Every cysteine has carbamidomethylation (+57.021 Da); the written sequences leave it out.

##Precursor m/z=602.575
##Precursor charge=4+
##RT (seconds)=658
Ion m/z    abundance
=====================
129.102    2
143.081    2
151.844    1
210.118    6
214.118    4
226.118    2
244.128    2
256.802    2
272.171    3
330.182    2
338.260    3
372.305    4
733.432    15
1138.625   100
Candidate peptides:
1. AAAATAGGAATGAAAGKPQGAAATAAKPR (confidence 0.60)
2. none of these (confidence 0.40)
Observed mass: 2406.271 Da
Fragment annotation: 143.081 = b2, 214.118 = b3, 226.118 = int PQ, 244.128 = int AAT, 272.171 = y2, 1138.625 = y12

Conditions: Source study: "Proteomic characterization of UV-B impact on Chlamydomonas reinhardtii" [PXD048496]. Organism(s): Chlamydomonas reinhardtii. Sample conditions: material: cells, membrane-enriched pellet; treatment: control (UV-B blocked); time: 16 h; medium: High Salt Medium. The digesting enzyme was trypsin. The peptides were measured on Q Exactive HF.